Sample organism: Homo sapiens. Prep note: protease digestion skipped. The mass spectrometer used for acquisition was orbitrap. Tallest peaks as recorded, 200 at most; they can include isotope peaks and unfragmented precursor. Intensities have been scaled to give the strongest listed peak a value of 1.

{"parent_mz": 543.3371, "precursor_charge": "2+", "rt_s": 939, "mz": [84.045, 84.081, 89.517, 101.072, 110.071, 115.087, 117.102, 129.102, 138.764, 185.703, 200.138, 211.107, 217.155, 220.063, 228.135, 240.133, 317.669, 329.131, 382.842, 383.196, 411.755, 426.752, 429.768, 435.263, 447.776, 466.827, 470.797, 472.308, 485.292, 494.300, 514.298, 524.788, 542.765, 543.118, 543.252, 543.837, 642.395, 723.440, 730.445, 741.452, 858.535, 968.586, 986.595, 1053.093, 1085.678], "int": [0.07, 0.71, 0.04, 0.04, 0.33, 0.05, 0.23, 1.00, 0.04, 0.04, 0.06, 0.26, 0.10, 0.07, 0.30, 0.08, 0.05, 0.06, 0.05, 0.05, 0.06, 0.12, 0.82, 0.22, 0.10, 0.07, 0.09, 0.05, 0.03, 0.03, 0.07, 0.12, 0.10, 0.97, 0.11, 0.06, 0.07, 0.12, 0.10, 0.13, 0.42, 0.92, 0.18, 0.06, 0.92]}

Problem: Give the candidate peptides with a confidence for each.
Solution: VQKEKQKVV
Estimated probability: 0.99
Lower-ranked matches: none

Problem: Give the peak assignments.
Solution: [(217.16, "y2"), (730.45, "y6"), (858.54, "y7"), (429.77, "y7(2+)"), (986.60, "y8"), (228.14, "b2"), (435.26, "b7(2+)"), (968.59, "b8"), (485.29, "y8-NH3(2+)"), (211.11, "b2-NH3"), (426.75, "b7-NH3(2+)"), (200.14, "a2"), (514.30, "int. QKEK"), (84.05, "E-H2O immonium"), (84.08, "K-NH3 immonium"), (101.07, "Q immonium")]

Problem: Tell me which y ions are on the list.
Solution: y2, y6, y7 and y8.